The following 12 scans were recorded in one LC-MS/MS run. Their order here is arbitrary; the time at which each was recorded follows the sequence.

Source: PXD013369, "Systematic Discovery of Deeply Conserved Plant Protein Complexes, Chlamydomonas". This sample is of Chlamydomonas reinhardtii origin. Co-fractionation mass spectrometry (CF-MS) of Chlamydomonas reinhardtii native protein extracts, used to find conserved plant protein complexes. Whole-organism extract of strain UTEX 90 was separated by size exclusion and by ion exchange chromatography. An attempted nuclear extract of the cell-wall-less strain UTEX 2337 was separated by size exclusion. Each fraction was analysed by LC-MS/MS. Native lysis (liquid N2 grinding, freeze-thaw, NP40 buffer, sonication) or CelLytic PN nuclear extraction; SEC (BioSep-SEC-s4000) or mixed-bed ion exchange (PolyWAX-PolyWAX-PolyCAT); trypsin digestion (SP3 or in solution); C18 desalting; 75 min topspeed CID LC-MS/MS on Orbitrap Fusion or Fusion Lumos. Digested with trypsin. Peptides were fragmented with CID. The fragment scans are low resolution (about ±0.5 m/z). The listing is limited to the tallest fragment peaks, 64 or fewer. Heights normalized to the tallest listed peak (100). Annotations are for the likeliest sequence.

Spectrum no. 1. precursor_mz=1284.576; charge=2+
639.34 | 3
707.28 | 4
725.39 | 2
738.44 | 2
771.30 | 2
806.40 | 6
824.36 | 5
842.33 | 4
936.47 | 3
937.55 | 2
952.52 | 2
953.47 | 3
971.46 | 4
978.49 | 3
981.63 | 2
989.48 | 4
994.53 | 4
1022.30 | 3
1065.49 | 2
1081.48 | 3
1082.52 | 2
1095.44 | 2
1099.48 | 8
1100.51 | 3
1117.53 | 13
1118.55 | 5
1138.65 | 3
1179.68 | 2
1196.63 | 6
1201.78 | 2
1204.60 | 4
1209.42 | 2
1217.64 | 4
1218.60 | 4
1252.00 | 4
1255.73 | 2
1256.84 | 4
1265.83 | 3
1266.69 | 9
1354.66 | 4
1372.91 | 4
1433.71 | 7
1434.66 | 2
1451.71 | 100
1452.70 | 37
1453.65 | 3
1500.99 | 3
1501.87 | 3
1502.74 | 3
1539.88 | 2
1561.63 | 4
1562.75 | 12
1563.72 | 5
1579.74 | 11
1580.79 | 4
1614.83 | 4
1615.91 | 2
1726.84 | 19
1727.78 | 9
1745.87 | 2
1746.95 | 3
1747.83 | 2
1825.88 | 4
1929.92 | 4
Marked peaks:
y5	639.34
y6	738.44
y8	981.63
y13	1451.71
y14	1579.74
y15	1726.84
y16	1825.88
y20^2	1138.65
b7	842.33
b8	989.48
b9	1117.53
b17	1929.92
y13-H2O	1433.71
y14-NH3	1562.75
b6-H2O	725.39
b7-H2O	824.36
b8-H2O	971.46
b9-H2O	1099.48
b9 13C	1118.55
y13 13C	1452.70
y14-NH3 13C	1563.72
y14 13C	1580.79
y15 13C	1727.78
Best candidate: EYSFDTVFQPGTSQDQVFEDTK, 0.99
RT (min): 53.7

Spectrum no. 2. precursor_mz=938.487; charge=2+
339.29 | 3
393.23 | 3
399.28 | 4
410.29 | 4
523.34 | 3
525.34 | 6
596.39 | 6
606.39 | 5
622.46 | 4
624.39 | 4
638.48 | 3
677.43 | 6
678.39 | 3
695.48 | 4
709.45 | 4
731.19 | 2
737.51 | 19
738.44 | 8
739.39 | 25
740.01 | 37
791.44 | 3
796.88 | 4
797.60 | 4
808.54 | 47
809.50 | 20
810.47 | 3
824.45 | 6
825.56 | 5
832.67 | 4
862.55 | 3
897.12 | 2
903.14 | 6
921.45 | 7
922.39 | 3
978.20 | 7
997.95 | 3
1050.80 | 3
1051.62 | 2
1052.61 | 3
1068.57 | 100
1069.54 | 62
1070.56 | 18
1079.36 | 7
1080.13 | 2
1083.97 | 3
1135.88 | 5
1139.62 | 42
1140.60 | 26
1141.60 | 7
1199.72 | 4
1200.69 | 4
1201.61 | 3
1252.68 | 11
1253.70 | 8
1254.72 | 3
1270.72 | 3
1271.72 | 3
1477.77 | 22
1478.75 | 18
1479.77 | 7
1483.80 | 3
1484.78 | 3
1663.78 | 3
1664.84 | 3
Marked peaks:
y3	393.23
y6	677.43
y7	824.45
y9	1068.57
y10	1139.62
y11	1252.68
y13	1477.77
y13^2	739.39
y15	1663.78
b4	399.28
b6	624.39
b7	737.51
b8	808.54
b10	1052.61
b11	1199.72
b12	1270.72
b14	1483.80
b8-NH3	791.44
a6	596.39
a7	709.45
y6 13C	678.39
b7 13C	738.44
b8 13C	809.50
y9 13C	1069.54
y10 13C	1140.60
b12 13C	1271.72
y13 13C	1478.75
b14 13C	1484.78
y15 13C	1664.84
Best candidate: IVADPQLAPFFANVDMK, 0.99
RT (min): 55.7

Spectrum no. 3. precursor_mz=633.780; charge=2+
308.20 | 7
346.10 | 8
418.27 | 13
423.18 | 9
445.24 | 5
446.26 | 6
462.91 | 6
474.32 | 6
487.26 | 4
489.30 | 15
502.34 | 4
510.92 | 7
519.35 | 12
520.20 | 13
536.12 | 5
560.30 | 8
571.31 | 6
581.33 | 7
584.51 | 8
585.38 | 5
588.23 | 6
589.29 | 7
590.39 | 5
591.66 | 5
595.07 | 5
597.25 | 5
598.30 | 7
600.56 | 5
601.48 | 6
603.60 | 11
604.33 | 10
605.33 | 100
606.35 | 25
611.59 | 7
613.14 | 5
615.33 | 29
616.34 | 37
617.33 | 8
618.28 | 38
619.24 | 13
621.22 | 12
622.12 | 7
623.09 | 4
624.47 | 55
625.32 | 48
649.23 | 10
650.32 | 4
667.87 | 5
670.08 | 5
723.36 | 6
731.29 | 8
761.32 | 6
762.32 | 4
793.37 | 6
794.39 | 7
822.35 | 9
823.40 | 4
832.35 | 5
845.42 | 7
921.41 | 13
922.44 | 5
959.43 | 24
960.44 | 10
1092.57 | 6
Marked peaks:
y4	418.27
y5	489.30
y6	618.28
y7	731.29
y8	845.42
y8^2	423.18
y9	959.43
y10^2	560.30
b2	308.20
b4	536.12
b5	649.23
b10	1092.57
b6-NH3	761.32
b7-NH3	832.35
precursor-H2O^2	624.47
y6 13C	619.24
b5 13C	650.32
y9 13C	960.44
Best candidate: FC(cam)NNIEAGEGR, 0.99
RT (min): 22.3

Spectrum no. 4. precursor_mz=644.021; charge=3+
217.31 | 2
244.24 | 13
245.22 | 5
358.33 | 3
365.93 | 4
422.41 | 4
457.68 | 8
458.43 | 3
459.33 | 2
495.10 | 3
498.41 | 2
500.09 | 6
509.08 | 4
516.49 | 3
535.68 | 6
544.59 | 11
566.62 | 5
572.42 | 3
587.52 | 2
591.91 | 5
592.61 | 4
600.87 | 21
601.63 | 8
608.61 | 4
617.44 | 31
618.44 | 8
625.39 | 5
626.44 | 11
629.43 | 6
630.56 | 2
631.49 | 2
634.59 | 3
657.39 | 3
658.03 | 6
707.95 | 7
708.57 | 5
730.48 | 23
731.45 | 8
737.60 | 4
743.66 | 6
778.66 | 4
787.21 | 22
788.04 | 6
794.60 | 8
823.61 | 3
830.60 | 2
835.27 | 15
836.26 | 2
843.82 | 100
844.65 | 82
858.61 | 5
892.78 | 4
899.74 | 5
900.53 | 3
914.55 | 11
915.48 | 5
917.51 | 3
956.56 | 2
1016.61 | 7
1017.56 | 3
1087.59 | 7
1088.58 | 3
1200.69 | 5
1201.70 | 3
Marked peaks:
y2	244.24
y5	617.44
y6	730.48
y8	914.55
y13^2	707.95
y14^2	743.66
y15^2	787.21
b3	358.33
b5	516.49
b9	917.51
b10	1016.61
b11	1087.59
b11^2	544.59
b12	1200.69
b12^2	600.87
b14^2	737.60
b15^2	794.60
b16-H2O^2 or y16-NH3^2	835.27
y16^2 or b16^2	843.82
y5 13C	618.44
y6 13C	731.45
y8 13C	915.48
b10 13C	1017.56
b11 13C	1088.58
b12 13C	1201.70
Best candidate: MLLSAGDKTVALLC(cam)NVPK, 0.99
RT (min): 49.5

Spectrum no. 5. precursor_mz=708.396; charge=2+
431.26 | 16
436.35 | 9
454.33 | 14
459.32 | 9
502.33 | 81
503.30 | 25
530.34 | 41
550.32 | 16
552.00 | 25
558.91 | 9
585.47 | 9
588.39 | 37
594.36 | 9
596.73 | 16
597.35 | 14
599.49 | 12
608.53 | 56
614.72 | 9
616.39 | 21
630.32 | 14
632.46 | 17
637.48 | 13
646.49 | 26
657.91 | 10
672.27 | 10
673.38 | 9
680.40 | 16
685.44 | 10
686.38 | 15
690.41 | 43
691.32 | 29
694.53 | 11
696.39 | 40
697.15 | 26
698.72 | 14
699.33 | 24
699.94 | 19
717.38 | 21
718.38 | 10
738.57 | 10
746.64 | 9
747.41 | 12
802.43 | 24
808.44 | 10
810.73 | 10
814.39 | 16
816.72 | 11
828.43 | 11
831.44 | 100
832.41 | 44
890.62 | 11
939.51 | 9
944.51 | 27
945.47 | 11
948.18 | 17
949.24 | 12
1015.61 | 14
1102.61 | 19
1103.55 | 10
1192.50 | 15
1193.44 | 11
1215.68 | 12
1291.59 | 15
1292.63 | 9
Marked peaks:
y4	459.32
y5	588.39
y7	831.44
y8	944.51
y9	1015.61
y10	1102.61
y10^2	552.00
y11	1215.68
y11^2	608.53
y12^2	657.91
b6	585.47
b8	828.43
y7-NH3	814.39
b5-H2O	454.33
b7-NH3	696.39
b9-H2O	939.51
precursor-H2O^2	699.33
y7 13C	832.41
y8 13C	945.47
y10 13C	1103.55
Best candidate: TVLSAIKDENLGR, 0.99
RT (min): 35.7

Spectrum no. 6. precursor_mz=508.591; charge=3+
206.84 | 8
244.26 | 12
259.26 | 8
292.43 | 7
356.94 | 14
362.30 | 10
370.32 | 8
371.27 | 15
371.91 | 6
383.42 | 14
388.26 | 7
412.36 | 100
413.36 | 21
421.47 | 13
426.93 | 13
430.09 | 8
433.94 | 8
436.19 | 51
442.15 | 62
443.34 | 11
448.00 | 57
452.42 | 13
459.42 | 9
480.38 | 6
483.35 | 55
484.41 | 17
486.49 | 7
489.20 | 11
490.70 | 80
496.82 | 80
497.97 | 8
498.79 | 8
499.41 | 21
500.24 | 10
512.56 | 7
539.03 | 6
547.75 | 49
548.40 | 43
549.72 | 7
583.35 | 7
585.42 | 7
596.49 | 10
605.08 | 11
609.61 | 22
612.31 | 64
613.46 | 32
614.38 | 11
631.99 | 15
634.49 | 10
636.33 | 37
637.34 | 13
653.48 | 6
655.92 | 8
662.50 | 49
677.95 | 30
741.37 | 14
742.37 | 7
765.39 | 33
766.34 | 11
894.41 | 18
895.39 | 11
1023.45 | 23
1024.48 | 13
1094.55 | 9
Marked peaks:
y2	244.26
y4	412.36
y4^2	206.84
y5	483.35
y6	612.31
y7	741.37
y7^2	371.27
y8^2	436.19
y10^2	549.72
y12^2	662.50
y12^3	442.15
y7-H2O^2	362.30
y8-H2O^2	426.93
y12-H2O^2	653.48
b6-H2O	636.33
b7-H2O^2	383.42
b8-H2O	894.41
b8-H2O^2	448.00
b9-H2O	1023.45
b10-H2O	1094.55
b10-H2O^2	547.75
b11-H2O^2	596.49
b12-H2O^2	631.99
y11-H2O^2 or b11^2	605.08
y4 13C	413.36
y5 13C	484.41
y6 13C	613.46
b6-H2O 13C	637.34
y7 13C	742.37
b8-H2O 13C	895.39
b9-H2O 13C	1024.48
Best candidate: EAPKVEEEEAPAPK, 0.99
RT (min): 17.4

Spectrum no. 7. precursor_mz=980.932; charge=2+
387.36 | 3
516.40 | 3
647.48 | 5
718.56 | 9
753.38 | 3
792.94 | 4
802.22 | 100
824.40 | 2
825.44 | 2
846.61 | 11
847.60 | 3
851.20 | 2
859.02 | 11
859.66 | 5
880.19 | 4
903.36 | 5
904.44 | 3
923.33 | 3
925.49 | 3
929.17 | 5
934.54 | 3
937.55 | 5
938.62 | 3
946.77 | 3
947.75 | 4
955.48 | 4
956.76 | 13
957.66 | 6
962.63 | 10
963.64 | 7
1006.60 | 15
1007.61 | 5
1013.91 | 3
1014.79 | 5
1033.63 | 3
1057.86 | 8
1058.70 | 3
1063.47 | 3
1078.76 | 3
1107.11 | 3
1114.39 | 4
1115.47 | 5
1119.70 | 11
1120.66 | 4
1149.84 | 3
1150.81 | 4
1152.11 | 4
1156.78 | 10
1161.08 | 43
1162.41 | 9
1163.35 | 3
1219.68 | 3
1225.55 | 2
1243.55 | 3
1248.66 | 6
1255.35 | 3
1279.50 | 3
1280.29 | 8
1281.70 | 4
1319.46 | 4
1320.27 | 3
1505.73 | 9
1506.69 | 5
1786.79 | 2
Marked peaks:
y3	387.36
y4	516.40
y5	647.48
y6	718.56
y8	846.61
y9	1006.60
y10	1119.70
y11	1248.66
y13	1505.73
y14^2	802.22
y15^2	859.02
b8	955.48
b9	1115.47
b11	1243.55
b16	1786.79
b7-H2O	824.40
b8-H2O	937.55
b11-H2O	1225.55
y8 13C	847.60
b8-H2O 13C	938.62
y9 13C	1007.61
y10 13C	1120.66
y13 13C	1506.69
Best candidate: EDNPPC(cam)ELC(cam)GAAMELVR, 0.99
RT (min): 51.9

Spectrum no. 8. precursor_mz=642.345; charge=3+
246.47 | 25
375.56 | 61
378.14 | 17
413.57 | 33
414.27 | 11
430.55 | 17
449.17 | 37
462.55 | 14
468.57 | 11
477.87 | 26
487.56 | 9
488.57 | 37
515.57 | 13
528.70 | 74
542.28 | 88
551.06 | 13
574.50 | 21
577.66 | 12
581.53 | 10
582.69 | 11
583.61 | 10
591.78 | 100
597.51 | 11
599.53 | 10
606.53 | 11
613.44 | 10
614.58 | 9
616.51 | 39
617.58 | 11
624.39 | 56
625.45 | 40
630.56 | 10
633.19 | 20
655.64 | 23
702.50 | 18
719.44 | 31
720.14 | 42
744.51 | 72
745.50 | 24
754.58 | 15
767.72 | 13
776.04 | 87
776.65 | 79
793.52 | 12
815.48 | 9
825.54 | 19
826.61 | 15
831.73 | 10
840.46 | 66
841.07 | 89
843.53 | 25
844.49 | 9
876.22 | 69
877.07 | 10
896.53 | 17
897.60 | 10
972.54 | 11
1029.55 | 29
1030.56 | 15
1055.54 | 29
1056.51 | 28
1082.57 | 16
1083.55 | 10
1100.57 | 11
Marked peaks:
y2	246.47
y3	375.56
y4	488.57
y5	616.51
y6	744.51
y7	843.53
y8	972.54
y9	1029.55
y9^2	515.57
y10	1100.57
y10^2	551.06
b7	754.58
b7^2	378.14
b8	825.54
b8^2	413.57
b9	896.53
b9^2	449.17
b11	1082.57
b12^2	591.78
b13^2	655.64
b14^2	719.44
b15^2	776.04
b16^2	840.46
b17^2	876.22
y5-NH3	599.53
b10-H2O^2	468.57
b12-H2O^2	582.69
b16-H2O^2	831.73
y5 13C	617.58
y6 13C	745.50
y7 13C	844.49
b9 13C	897.60
y9 13C	1030.56
b11 13C	1083.55
Best candidate: RVEGAQLAAGEVQQLEAR, 0.99
RT (min): 40.9

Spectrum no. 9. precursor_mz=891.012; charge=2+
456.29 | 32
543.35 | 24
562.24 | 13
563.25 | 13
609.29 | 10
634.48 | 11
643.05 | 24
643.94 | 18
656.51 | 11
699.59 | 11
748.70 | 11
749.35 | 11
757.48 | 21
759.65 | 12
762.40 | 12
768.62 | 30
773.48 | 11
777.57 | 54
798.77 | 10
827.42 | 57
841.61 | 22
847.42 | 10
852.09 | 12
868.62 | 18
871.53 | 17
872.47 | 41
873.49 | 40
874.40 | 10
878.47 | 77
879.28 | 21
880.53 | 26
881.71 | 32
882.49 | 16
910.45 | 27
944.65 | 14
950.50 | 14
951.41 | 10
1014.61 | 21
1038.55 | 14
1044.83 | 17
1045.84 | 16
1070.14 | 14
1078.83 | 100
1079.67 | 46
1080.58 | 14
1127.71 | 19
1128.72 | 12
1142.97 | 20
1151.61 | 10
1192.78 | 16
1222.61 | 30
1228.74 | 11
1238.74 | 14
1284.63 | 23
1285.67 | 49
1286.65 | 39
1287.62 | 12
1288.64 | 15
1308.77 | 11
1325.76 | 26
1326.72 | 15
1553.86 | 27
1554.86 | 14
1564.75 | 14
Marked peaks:
y4	456.29
y5	543.35
y6	656.51
y7	757.48
y9	1014.61
y10	1127.71
y11	1228.74
y12	1285.67
y15	1553.86
y15^2	777.57
y16^2	841.61
b12	1238.74
b13	1325.76
b9-H2O	878.47
b13-NH3	1308.77
b8-H2O or y14^2	749.35
b15^2 or y15-H2O^2	768.62
precursor-H2O^2	881.71
b9-H2O 13C	879.28
y10 13C	1128.72
y12 13C	1286.65
b13 13C	1326.72
y15 13C	1554.86
Best candidate: VKGPNGTLEQTLSPLVK, 0.99
RT (min): 42.5

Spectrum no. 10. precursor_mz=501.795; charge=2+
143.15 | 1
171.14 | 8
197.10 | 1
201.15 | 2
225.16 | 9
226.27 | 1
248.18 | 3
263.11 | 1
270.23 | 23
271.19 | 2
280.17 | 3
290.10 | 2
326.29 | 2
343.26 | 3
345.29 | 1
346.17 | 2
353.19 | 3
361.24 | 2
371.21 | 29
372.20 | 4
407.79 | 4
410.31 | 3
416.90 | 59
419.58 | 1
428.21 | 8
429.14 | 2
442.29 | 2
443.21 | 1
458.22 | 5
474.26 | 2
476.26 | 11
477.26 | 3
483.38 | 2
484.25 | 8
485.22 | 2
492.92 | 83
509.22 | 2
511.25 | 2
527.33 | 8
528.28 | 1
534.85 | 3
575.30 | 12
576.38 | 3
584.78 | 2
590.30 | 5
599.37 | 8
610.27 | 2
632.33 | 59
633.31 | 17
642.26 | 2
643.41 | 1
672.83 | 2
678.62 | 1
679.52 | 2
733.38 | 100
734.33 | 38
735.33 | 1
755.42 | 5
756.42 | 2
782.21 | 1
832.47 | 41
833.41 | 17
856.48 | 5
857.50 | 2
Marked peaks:
y2	248.18
y3	361.24
y4	476.26
y5	575.30
y6	632.33
y7	733.38
y8	832.47
y8^2	416.90
b2	171.14
b3	270.23
b4	371.21
b5	428.21
b6	527.33
b7	642.26
b8	755.42
b9	856.48
y4-H2O	458.22
b4-H2O	353.19
b5-H2O	410.31
precursor-H2O^2	492.92
b4 13C	372.20
b5 13C	429.14
y4 13C	477.26
b6 13C	528.28
y5 13C	576.38
y6 13C	633.31
b7 13C	643.41
y7 13C	734.33
b8 13C	756.42
y8 13C	833.41
b9 13C	857.50
Best candidate: GLVTGVDITK, 0.99
RT (min): 35.9

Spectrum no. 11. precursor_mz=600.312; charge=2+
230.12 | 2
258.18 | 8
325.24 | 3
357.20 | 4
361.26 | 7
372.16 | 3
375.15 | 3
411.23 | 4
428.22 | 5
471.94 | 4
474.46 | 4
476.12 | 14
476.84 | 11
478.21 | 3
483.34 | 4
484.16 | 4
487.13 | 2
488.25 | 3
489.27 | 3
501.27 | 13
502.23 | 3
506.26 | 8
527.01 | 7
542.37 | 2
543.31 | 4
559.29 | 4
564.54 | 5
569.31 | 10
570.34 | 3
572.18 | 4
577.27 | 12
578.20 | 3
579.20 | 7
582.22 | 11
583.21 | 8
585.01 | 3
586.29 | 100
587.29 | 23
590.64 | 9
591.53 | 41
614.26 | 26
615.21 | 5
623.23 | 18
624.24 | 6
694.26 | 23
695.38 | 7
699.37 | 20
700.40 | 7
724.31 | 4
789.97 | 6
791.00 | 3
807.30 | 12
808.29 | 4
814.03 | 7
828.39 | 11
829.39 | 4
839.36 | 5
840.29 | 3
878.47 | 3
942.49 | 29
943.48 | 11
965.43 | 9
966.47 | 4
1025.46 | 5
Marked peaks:
y3	361.26
y4	489.27
y5	586.29
y6	699.37
y7	828.39
y8	942.49
b2	258.18
b3	372.16
b4	501.27
b5	614.26
b7	839.36
b9	1025.46
y5-NH3	569.31
b4-NH3	484.16
b6-NH3	694.26
a2	230.12
precursor-H2O^2	591.53
b4 13C	502.23
y5-NH3 13C	570.34
y5 13C	587.29
b5 13C	615.21
b6-NH3 13C	695.38
y6 13C	700.40
y7 13C	829.39
b7 13C	840.29
y8 13C	943.48
Best candidate: AWNELPQSVR, 0.99
RT (min): 38.1

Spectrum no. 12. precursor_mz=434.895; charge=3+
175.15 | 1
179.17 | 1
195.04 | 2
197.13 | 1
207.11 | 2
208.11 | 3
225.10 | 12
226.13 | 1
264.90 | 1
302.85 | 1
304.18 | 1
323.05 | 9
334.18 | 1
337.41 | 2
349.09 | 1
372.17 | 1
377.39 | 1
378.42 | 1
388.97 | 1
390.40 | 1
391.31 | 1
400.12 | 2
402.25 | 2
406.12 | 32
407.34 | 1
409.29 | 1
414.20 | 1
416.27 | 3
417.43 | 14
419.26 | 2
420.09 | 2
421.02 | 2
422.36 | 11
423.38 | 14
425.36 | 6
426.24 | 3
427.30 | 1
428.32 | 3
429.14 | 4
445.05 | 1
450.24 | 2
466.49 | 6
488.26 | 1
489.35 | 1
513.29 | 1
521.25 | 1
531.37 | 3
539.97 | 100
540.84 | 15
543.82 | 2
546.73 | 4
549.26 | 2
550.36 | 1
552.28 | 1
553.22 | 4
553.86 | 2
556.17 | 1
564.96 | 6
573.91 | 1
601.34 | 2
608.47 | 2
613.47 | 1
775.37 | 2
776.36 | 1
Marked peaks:
y4	549.26
y6	775.37
y7^2	466.49
y8^2	539.97
y9^3	406.12
b2	225.10
b9^2	564.96
precursor-H2O^3	429.14
y4 13C	550.36
y6 13C	776.36
Best candidate: SHFRPEFINR, 0.99
RT (min): 21.8